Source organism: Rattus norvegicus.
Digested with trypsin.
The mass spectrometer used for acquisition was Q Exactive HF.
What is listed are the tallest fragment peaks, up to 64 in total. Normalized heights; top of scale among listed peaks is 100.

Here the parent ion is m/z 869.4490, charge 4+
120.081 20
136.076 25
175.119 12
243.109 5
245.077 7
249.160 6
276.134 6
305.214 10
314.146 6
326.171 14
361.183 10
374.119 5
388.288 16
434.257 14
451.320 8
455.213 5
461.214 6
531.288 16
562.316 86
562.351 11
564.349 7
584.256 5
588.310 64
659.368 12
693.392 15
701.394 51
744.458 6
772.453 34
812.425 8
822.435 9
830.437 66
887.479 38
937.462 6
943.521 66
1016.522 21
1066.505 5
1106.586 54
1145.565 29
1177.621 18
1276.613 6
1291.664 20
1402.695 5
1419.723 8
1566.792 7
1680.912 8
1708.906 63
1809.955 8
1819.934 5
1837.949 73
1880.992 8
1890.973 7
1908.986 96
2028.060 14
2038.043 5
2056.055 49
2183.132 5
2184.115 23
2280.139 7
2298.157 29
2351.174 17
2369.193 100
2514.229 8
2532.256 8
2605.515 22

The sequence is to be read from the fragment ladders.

At charge 4+, a precursor m/z of 869.4490 gives a neutral mass of 3473.767 Da.

y ions in order from the C-terminus, measured from water plus a proton (19.018):
y1 175.119: +156.101 = R
y(n) 361.183: +186.064 = perhaps W, or A + D, or E + G (order unknown)
y(n) 531.288: +170.105 = perhaps A + V, or G + L/I (order unknown)
y(n) 588.310: +57.022 = G
y(n) 701.394: +113.084 = L/I
y(n) 830.437: +129.043 = E
y(n) 943.521: +113.084 = L/I
y(n) 1106.586: +163.065 = Y
y(n) 1177.621: +71.035 = A
y(n) 1291.664: +114.043 = N
y(n) 1419.723: +128.059 = Q
y(n) 1566.792: +147.069 = F
From the last y ion up to MH+: 1907.98 = an unresolved gap

With a proton (1.007) as the starting point, the b ladder from the N-terminus reads:
b1 434.257: +433.250 = E with the terminal +304.21
b2 562.316: +128.059 = Q
b3 659.368: +97.052 = P
b4 772.453: +113.085 = L/I
b5 887.479: +115.026 = D
b6 1016.522: +129.043 = E
b7 1145.565: +129.043 = E
b8 1276.613: +131.048 = M
b9 1708.906: +432.293 = K(+304.21)
b10 1837.949: +129.043 = E
b11 1908.986: +71.037 = A
b12 2056.055: +147.069 = F
b13 2184.115: +128.060 = Q
b14 2298.157: +114.042 = N
b15 2369.193: +71.036 = A
b16 2532.256: +163.063 = Y

Together the steps give [TMTpro]-EQPLDEEMK[TMTpro]EAFQNAYLELG[170.105 Da][186.064 Da]R, with each open stretch written as its mass. Read L as L or I.

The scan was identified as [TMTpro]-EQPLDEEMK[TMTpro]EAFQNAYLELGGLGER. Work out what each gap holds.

GL accounts for the 170.105 gap (calc. 170.106).
GE accounts for the 186.064 gap (calc. 186.064).
Calculated mass 3473.763 Da; observed 3473.767 Da.

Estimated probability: 0.99
Ions assigned:
* 120.08 = F immonium
* 136.08 = Y immonium
* 175.12 = y1
* 243.11 = int(QN)
* 245.08 = int(DE)
* 276.13 = int(FQ)
* 305.21 = cleaved tag
* 314.15 = int(QNA)
* 326.17 = int(PLD)
* 361.18 = y3
* 374.12 = int(DEE)
* 434.26 = b1
* 455.21 = int(PLDE)
* 461.21 = int(AFQN)
* 531.29 = y5
* 562.32 = b2
* 562.35 = int(K[TMTpro]E)
* 564.35 = int(MK[TMTpro])
* 584.26 = int(PLDEE)
* 588.31 = y6
* 659.37 = b3
* 693.39 = int(EMK[TMTpro])
* 701.39 = y7
* 744.46 = a4
* 772.45 = b4
* 812.43 = y8-H2O
* 822.44 = int(EEMK[TMTpro])
* 830.44 = y8
* 887.48 = b5
* 943.52 = y9
* 1016.52 = b6
* 1106.59 = y10
* 1145.57 = b7
* 1177.62 = y11
* 1276.61 = b8
* 1291.66 = y12
* 1402.70 = y13-NH3
* 1419.72 = y13
* 1566.79 = y14
* 1680.91 = a9
* 1708.91 = b9
* 1809.96 = a10
* 1819.93 = b10-H2O
* 1837.95 = b10
* 1880.99 = a11
* 1890.97 = b11-H2O
* 1908.99 = b11
* 2028.06 = a12
* 2038.04 = b12-H2O
* 2056.06 = b12
* 2184.12 = b13
* 2280.14 = b14-H2O
* 2298.16 = b14
* 2351.17 = b15-H2O
* 2369.19 = b15
* 2514.23 = b16-H2O
* 2532.26 = b16